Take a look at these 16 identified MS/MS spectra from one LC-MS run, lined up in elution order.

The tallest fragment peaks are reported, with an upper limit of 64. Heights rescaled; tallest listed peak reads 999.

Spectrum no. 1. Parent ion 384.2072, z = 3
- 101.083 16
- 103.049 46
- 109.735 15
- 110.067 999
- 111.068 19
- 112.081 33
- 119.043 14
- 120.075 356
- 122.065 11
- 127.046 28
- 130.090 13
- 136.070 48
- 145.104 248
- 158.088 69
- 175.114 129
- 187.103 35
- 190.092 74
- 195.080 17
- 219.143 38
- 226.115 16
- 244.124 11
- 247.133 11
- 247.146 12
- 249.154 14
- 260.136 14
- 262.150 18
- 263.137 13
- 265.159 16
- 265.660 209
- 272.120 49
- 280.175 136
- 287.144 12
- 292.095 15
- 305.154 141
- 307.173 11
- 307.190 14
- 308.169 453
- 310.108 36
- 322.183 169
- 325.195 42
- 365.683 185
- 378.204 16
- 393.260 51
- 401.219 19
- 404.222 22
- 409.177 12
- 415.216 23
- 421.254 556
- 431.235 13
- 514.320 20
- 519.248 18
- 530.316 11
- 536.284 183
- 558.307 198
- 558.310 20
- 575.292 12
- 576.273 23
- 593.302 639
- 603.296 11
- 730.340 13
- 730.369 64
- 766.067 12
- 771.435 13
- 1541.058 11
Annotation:
y2	322.183
y4	536.284
y5	593.302
y6^3	244.124
b1	308.169
b2	421.254
b3	558.310
b5	730.369
b5^2	365.683
b6^2	415.216
y1-NH3	158.088
y2-NH3	305.154
y3-NH3	404.222
y4-NH3	519.248
y4-NH3^2	260.136
y5-H2O	575.292
y5-NH3	576.273
a1	280.175
a2	393.260
a3	530.316
p-H2O^3	378.204
internal GDV	272.120
internal HGDV	409.177
Peptide candidates:
1) (itraq4)-YIHGDVFR, firm
Mods: an iTRAQ 4-plex tag on the N-terminus
Chemical formula: C51[13C]3H79N14[15N]O13
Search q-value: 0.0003

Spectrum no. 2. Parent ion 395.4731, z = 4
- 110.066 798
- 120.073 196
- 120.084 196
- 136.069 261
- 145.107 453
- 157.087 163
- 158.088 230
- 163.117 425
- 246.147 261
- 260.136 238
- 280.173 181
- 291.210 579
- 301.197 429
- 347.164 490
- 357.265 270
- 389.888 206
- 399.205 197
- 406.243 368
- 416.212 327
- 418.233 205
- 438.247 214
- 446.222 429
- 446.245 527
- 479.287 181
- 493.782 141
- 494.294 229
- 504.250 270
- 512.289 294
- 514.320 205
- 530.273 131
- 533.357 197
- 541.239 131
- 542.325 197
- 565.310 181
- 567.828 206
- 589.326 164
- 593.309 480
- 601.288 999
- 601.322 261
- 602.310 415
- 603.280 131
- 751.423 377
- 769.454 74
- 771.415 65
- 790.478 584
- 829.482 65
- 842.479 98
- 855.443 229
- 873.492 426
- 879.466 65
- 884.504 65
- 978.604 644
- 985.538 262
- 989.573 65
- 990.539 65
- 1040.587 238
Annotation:
y4	504.250
y5	601.288
y6	873.492
y7^2	493.782
b1	260.136
b2	347.164
b3	446.245
b4	593.309
b6	978.604
a4	565.310
internal FLK(itraq4)	533.357
Imm-F	120.084
Peptide candidates:
1) (itraq4)-DSVFLK(itraq4)PEEAR, firm
Mods: an iTRAQ 4-plex tag on the N-terminus and an iTRAQ 4-plex tag on K6
Chemical formula: C65[13C]6H115N17[15N]2O21
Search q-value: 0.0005

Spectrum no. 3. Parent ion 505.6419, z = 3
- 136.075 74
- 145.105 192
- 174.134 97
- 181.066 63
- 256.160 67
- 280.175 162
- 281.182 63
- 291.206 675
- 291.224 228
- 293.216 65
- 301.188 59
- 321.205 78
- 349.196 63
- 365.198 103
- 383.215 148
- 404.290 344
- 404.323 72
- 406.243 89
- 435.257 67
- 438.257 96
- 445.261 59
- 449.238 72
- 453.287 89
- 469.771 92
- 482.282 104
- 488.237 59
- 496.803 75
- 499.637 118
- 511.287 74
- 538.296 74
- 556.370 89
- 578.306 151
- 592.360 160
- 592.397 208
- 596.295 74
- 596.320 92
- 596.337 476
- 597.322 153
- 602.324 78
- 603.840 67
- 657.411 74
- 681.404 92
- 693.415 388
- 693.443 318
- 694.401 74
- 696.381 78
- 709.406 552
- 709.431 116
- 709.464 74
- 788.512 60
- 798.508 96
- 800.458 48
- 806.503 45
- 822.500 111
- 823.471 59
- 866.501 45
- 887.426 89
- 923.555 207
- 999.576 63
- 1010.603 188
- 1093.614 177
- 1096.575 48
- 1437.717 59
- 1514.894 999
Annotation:
y2	404.290
y5	693.415
y6	806.503
b2	383.215
b3	482.282
b4	596.320
b5	709.406
b6	822.500
b7	923.555
y6-H2O	788.512
b2-H2O	365.198
b4-H2O	578.306
b9-H2O	1093.614
b10-H2O^2	603.840
p-H2O^3	499.637
p	1514.894
Peptide candidates:
1) (itraq4)-HTVNLLTSTIK(itraq4), firm
Mods: an iTRAQ 4-plex tag on the N-terminus and an iTRAQ 4-plex tag on K11
Chemical formula: C62[13C]6H119N17[15N]2O19
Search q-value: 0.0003

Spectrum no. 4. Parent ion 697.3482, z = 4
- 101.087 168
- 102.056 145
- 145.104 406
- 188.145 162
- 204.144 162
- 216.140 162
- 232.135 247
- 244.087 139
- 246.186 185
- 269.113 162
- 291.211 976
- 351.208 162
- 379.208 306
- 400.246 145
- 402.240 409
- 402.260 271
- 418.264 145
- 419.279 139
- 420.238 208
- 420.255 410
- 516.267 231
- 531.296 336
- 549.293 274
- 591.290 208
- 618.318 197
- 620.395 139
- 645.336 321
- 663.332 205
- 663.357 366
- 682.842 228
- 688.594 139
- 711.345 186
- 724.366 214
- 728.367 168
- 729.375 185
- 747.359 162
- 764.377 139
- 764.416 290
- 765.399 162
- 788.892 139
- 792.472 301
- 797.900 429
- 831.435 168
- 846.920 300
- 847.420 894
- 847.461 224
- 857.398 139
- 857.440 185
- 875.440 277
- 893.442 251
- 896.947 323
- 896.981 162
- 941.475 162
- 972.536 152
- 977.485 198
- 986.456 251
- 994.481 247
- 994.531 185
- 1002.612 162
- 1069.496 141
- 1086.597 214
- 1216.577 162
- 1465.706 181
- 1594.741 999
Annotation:
y1	291.211
y2	420.255
y3	549.293
y4	663.332
y5	764.377
y6	893.442
y7	994.481
b2	379.208
b4	591.290
b8^2	618.318
b9^2	682.842
b10	1465.706
b11	1594.741
b12^2	847.420
b13^2	896.947
y2-H2O	402.240
y3-H2O	531.296
y4-H2O	645.336
y5-NH3	747.359
y6-H2O	875.440
a1	204.144
internal PDEK(itraq4)N	728.367
Imm-E	102.056
Peptide candidates:
1) (itraq4)-SFPDEK(itraq4)NEETEVVTETNEEK(itraq4), firm
Mods: an iTRAQ 4-plex tag on the N-terminus, an iTRAQ 4-plex tag on K6 and an iTRAQ 4-plex tag on K20
Chemical formula: C110[13C]9H188N27[15N]3O46
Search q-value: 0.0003

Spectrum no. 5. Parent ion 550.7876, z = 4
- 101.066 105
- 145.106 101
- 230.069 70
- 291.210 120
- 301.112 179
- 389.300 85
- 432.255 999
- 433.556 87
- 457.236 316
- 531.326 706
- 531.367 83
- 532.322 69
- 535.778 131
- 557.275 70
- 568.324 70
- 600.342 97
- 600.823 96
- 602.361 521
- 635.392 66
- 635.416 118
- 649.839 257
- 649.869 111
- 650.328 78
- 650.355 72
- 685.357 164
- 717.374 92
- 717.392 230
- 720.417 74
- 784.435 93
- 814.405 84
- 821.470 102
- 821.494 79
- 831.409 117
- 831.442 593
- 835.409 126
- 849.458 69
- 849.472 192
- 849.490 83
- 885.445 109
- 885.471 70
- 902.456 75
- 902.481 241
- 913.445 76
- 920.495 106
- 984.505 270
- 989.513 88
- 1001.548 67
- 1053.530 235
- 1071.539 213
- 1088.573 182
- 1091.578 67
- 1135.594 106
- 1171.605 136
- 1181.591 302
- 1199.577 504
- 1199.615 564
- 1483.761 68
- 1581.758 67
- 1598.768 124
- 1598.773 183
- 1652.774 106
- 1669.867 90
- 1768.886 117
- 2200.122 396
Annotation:
y4	432.255
y5	531.326
y6	602.361
y7	717.392
y8	831.442
y9	902.481
y10	1001.548
b4	784.435
b5^2	457.236
b6	984.505
b7	1071.539
b8	1199.615
b9^2	649.839
b10^2	685.357
b11	1483.761
b12	1598.773
b13^2	835.409
b14	1768.886
b15^2	913.445
y8-NH3	814.405
y9-NH3	885.445
b5-CH4SO	849.472
b7-H2O	1053.530
b8-CH4SO	1135.594
b8-H2O	1181.591
b12-NH3	1581.758
b13-NH3	1652.774
a8	1171.605
p	2200.122
Peptide candidates:
1) (itraq4)-K(itraq4)M(ox)YGEASQVANDAVGSIR, firm
Mods: an iTRAQ 4-plex tag on the N-terminus, an iTRAQ 4-plex tag on K1 and oxidation on M2
Chemical formula: C87[13C]6H154N26[15N]2O31S
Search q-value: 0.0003

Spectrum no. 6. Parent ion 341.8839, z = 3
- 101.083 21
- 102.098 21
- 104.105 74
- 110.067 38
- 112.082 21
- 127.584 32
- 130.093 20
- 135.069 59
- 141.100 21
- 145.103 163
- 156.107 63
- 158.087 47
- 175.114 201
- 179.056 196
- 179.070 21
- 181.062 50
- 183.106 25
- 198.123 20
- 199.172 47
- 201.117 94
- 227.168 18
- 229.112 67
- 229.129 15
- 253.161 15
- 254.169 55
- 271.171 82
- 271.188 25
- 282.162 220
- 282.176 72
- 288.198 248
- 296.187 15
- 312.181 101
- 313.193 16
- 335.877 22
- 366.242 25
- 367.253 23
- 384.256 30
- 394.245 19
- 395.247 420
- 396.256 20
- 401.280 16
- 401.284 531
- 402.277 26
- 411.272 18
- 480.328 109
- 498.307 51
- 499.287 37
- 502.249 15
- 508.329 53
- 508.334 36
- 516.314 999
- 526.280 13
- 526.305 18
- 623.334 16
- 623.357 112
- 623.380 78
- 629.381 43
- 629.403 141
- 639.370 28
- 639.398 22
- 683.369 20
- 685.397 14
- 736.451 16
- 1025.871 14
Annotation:
y1	175.114
y2	288.198
y3	401.284
y4	516.314
y5	629.403
b1	282.162
b2	395.247
b3	508.334
b4	623.357
b4^2	312.181
b5	736.451
y2-NH3	271.171
y3-NH3	384.256
y4-H2O	498.307
y4-NH3	499.287
a1	254.169
a2	367.253
a3	480.328
p-H2O^3	335.877
Peptide candidates:
1) (itraq4)-HLLDLIR, good
2) (itraq4)-HLLDLLR, speculative
Mods: an iTRAQ 4-plex tag on the N-terminus
Chemical formula: C44[13C]3H82N13[15N]O11
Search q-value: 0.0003

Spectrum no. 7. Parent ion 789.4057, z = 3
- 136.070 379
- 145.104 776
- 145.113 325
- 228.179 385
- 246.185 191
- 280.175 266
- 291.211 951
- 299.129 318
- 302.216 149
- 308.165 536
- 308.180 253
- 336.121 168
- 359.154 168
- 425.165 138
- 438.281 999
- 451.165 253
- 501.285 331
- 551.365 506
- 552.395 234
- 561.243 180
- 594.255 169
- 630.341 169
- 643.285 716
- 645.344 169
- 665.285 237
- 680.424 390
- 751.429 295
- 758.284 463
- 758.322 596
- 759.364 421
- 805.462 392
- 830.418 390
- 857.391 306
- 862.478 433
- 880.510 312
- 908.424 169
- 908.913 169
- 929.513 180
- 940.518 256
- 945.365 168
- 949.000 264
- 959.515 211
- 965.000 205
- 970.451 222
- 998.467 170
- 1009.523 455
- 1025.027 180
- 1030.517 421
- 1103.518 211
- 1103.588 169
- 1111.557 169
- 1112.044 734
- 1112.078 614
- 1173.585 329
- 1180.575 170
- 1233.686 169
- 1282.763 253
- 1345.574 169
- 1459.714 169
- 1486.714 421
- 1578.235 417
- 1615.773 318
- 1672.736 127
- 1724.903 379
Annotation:
y1	291.211
y2	438.281
y3	551.365
y7	1009.523
b4	643.285
b5	758.322
b6	857.391
b10	1486.714
b11	1615.773
b13^2	908.424
y6-H2O	862.478
a1	280.175
internal YGD	336.121
Peptide candidates:
1) (itraq4)-YYGDDVNNK(itraq4)EEAELFK(itraq4), firm
Mods: an iTRAQ 4-plex tag on the N-terminus, an iTRAQ 4-plex tag on K9 and an iTRAQ 4-plex tag on K16
Chemical formula: C98[13C]9H160N23[15N]3O34
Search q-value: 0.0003

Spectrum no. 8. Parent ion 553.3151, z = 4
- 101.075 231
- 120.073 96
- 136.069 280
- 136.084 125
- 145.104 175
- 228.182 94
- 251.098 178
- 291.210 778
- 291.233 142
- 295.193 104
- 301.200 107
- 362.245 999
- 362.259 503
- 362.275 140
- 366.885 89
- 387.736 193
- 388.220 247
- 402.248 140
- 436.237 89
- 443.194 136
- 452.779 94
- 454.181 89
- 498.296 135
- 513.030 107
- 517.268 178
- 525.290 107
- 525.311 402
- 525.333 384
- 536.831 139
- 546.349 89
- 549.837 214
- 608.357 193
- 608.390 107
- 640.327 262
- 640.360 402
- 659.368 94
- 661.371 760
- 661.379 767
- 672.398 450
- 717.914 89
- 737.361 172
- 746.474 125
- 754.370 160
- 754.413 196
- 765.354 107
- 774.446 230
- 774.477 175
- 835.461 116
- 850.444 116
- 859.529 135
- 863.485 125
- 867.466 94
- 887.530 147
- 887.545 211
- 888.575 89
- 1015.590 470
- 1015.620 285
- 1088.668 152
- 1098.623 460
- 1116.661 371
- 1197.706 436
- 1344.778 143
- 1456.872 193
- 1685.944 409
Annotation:
y1	291.210
y2	362.259
y3	525.311
y6	867.466
b2	546.349
b3	661.379
b4	774.446
b4^2	387.736
b5	887.545
b6	1015.590
b7	1116.661
b8^2	608.357
b9^2	672.398
b10	1456.872
b12	1685.944
y5-NH3	737.361
y6-NH3	850.444
b7-H2O	1098.623
b8-H2O	1197.706
Peptide candidates:
1) (itraq4)-EK(itraq4)DILQTVQLNDYAK(itraq4), firm
Mods: an iTRAQ 4-plex tag on the N-terminus, an iTRAQ 4-plex tag on K2 and an iTRAQ 4-plex tag on K15
Chemical formula: C90[13C]9H164N23[15N]3O30
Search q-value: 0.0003

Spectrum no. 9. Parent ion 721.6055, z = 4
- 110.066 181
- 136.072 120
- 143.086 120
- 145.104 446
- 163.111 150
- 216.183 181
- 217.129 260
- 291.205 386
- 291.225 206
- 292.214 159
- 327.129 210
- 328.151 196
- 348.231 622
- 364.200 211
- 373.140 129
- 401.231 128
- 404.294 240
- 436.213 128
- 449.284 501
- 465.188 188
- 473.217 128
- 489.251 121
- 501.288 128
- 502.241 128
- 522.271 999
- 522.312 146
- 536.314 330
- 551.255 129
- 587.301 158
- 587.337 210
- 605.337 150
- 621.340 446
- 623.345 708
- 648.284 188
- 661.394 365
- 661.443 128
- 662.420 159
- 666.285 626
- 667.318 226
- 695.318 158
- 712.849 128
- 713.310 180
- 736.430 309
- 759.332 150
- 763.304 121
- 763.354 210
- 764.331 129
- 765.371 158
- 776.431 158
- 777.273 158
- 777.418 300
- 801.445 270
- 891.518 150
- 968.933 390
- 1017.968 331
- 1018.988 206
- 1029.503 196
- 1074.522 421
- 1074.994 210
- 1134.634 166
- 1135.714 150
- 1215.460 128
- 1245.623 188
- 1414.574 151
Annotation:
y2	348.231
y3	449.284
y4	536.314
y5	623.345
y6	736.430
b3	522.271
b4	621.340
y5-H2O	605.337
a1	216.183
internal PGGD	327.129
Peptide candidates:
1) (itraq4)-VYDVTPFM(ox)DDHPGGDEVLLSSTGK(itraq4), good
Mods: an iTRAQ 4-plex tag on the N-terminus, oxidation on M8 and an iTRAQ 4-plex tag on K24
Chemical formula: C121[13C]6H195N29[15N]2O43S
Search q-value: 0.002
Protein match: Cytochrome b5 isoform E (CYTB5-E, Q42342)
Location: 30-53

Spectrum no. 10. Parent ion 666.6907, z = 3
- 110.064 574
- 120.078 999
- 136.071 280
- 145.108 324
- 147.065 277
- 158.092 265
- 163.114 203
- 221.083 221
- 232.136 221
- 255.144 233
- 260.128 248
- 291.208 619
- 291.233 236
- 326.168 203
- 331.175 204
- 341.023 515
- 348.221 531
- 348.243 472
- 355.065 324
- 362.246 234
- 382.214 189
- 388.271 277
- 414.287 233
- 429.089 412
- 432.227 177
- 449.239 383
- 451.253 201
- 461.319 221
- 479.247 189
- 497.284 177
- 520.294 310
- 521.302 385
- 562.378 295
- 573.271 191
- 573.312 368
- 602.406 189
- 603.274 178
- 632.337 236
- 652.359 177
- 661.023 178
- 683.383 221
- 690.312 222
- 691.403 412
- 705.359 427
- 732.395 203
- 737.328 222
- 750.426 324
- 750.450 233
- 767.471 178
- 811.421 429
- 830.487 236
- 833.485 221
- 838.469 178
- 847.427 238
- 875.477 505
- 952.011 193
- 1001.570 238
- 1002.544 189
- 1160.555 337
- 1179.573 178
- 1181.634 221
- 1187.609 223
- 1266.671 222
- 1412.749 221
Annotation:
y1	291.208
y2	348.243
y3	461.319
y4	562.378
y5	691.403
y6	838.469
y8	1187.609
b1	232.136
b4	573.312
b6	811.421
b8	1160.555
Imm-F	120.078
whole tag	145.108
Peptide candidates:
1) (itraq4)-SPPFHTWYFETIGK(itraq4), firm
Mods: an iTRAQ 4-plex tag on the N-terminus and an iTRAQ 4-plex tag on K14
Chemical formula: C92[13C]6H136N20[15N]2O23
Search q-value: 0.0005
Protein match: Phytolongin Phyl1.1 (PHYL1.1, Q9SN26)
Location: 41-54

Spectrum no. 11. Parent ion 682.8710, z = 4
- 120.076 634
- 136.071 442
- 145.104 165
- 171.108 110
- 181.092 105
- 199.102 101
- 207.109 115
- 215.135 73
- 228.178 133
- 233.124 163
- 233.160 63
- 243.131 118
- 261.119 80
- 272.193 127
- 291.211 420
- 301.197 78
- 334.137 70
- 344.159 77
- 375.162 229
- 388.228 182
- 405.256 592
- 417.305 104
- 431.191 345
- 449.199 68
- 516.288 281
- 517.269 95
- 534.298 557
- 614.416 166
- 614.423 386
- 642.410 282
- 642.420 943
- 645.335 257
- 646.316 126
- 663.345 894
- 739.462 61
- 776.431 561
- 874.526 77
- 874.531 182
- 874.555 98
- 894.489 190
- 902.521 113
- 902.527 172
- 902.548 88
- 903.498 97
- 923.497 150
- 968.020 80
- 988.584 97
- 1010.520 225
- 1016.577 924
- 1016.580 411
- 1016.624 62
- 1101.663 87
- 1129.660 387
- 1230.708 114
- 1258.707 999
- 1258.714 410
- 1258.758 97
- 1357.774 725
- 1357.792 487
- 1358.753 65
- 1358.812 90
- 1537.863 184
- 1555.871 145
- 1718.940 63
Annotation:
y1	291.211
y2	405.256
y3	534.298
y4	663.345
y5	776.431
y6	923.497
y7	1010.520
b1	417.305
b4	642.420
b5	739.462
b6	902.527
b7	1016.577
b8	1129.660
b9	1258.707
b10	1357.774
b12	1555.871
b13	1718.940
b14^2	903.498
y2-NH3	388.228
y3-H2O	516.288
y3-NH3	517.269
y4-H2O	645.335
y4-NH3	646.316
b12-H2O	1537.863
b14-H2O^2	894.489
b15-H2O^2	968.020
a4	614.423
a7	988.584
a8	1101.663
a9	1230.708
Peptide candidates:
1) (itraq4)-K(itraq4)GPAPYNLEVPTYSFLEENK(itraq4), firm
Mods: an iTRAQ 4-plex tag on the N-terminus, an iTRAQ 4-plex tag on K1 and an iTRAQ 4-plex tag on K20
Chemical formula: C118[13C]9H194N27[15N]3O36
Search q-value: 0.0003

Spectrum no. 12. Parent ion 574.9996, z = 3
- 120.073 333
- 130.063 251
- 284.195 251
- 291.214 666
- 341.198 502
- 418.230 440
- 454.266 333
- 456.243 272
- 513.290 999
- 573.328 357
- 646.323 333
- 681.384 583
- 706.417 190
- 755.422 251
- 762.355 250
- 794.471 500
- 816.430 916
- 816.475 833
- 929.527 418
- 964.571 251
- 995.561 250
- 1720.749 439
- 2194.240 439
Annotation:
y5	646.323
y7	816.430
y8	929.527
b3	513.290
b5	681.384
b5^2	341.198
b6	794.471
b8	964.571
Peptide candidates:
1) (itraq4)-RPDPAILGLEVWGR, good
Mods: an iTRAQ 4-plex tag on the N-terminus
Chemical formula: C76[13C]3H127N22[15N]O20
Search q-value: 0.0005

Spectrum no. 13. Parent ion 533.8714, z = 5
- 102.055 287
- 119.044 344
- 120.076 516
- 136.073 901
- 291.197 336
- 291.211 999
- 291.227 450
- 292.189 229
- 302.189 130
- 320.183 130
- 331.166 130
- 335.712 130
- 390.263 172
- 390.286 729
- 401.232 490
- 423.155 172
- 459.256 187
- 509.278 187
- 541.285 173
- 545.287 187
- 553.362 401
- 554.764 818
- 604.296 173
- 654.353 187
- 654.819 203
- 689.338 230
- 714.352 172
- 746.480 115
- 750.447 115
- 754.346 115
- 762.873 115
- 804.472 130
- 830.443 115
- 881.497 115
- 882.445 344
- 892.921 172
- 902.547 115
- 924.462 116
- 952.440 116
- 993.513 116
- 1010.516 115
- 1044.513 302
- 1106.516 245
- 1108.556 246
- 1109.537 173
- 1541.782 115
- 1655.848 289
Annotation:
y1	291.211
y2	390.286
y7	1010.516
b3^2	302.189
b7^2	554.764
b9^2	654.819
b12	1655.848
y7-NH3	993.513
y11-NH3^2	714.352
b7-CH4SO	1044.513
b10-H2O^2	689.338
b11-H2O^2	762.873
Imm-E	102.055
Imm-Y	136.073
Peptide candidates:
1) (itraq4)-ADK(itraq4)M(ox)DENLSSFLQEAEYVK(itraq4), good
Mods: an iTRAQ 4-plex tag on the N-terminus, an iTRAQ 4-plex tag on K3, oxidation on M4 and an iTRAQ 4-plex tag on K19
Chemical formula: C108[13C]9H185N26[15N]3O39S
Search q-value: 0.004
Protein match: (thale cress) hypothetical protein (AT9943_LOCUS690, A0A5S9TBV3)
Location: 38-56

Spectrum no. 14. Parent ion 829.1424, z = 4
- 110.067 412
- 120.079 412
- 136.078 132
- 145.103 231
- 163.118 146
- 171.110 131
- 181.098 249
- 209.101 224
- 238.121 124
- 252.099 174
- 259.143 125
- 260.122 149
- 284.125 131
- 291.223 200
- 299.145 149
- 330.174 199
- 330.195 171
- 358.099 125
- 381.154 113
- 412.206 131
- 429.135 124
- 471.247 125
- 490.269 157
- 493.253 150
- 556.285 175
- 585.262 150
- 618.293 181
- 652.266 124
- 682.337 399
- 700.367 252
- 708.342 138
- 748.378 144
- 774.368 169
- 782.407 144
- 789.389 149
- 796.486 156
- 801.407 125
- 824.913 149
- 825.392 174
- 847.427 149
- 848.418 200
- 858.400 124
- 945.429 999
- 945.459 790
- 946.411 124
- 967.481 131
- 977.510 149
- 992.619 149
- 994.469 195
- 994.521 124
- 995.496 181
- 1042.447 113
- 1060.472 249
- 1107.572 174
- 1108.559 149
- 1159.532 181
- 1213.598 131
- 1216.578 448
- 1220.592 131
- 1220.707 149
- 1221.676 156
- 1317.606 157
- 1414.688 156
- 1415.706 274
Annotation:
y4	618.293
y7	945.429
y8	1060.472
y9	1159.532
y10	1216.578
y11	1317.606
y12	1414.688
b2	330.195
b4	556.285
b8	994.469
b9	1107.572
y3-H2O	471.247
y8-H2O	1042.447
b6-H2O	682.337
internal PEG	284.125
internal HAC(mmts)	358.099
internal HAC(mmts)A	429.135
Imm-F	120.079
Peptide candidates:
1) (itraq4)-NAPEGSFFLLHAC(mmts)AHNPTGVDPTEEQWR, good
Mods: an iTRAQ 4-plex tag on the N-terminus and methylthio (MMTS) blocking on C13
Chemical formula: C143[13C]3H213N40[15N]O44S2
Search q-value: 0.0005

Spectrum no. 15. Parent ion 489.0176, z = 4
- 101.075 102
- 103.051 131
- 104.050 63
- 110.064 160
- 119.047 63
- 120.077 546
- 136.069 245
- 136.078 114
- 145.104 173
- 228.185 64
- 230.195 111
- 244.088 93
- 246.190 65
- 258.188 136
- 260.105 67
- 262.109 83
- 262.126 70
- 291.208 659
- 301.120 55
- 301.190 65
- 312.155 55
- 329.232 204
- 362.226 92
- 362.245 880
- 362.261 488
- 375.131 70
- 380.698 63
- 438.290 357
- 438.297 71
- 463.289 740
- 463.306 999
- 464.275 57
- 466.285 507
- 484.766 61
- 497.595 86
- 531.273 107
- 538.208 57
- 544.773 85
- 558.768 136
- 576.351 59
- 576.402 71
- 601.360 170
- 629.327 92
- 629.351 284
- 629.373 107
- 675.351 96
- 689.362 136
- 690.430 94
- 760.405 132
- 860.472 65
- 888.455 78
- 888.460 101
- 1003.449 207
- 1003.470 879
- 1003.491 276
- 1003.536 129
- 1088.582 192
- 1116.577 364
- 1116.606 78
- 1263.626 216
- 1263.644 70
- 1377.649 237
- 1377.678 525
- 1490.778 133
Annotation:
y2	362.245
y3	463.306
y5	690.430
b2	329.232
b3	466.285
b4	629.351
b5	760.405
b5^2	380.698
b6	888.455
b7	1003.470
b8	1116.577
b9	1263.626
b10	1377.678
b11	1490.778
a1	230.195
a3	438.297
a4	601.360
p-NH3^4	484.766
internal MQ	260.105
Imm-Y	136.078
Peptide candidates:
1) (itraq4)-LAHYMQDIFNITAK(itraq4), firm
Mods: an iTRAQ 4-plex tag on the N-terminus and an iTRAQ 4-plex tag on K14
Chemical formula: C84[13C]6H141N21[15N]2O23S
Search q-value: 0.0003
Protein match: Importin subunit beta-1 (KPNB1, Q9FJD4)
Location: 254-267

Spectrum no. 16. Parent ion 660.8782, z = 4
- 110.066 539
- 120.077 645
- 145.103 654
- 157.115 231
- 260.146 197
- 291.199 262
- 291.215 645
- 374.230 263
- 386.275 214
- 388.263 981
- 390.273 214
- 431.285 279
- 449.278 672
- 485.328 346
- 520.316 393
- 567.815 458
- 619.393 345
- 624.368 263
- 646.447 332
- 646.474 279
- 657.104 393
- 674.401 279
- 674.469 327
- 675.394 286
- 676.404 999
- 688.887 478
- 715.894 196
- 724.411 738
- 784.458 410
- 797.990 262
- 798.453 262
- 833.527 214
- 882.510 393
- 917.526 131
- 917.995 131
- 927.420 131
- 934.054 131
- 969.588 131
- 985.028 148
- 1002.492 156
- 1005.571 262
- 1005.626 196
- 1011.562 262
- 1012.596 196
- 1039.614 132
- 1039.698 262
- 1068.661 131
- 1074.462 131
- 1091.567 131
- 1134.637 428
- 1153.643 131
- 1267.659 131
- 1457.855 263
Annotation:
y1	291.215
y3	449.278
y4	520.316
y5	619.393
y6	676.404
b7	1005.571
b8	1134.637
b8^2	567.815
b9^2	624.368
b10^2	688.887
b11^2	724.411
b17^2	1011.562
b11-NH3^2	715.894
b15-NH3^2	917.995
Peptide candidates:
1) (itraq4)-K(itraq4)GSLTTEELEAFVSALGVAGTK(itraq4), good
Mods: an iTRAQ 4-plex tag on the N-terminus, an iTRAQ 4-plex tag on K1 and an iTRAQ 4-plex tag on K22
Chemical formula: C109[13C]9H198N27[15N]3O37
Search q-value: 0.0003

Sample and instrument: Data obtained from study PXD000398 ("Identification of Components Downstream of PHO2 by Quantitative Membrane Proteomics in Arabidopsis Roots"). Sample: Arabidopsis thaliana. The sample: material: root; fraction: SCX fraction 48. Cleavage enzyme: trypsin. Instrument | TripleTOF 5600.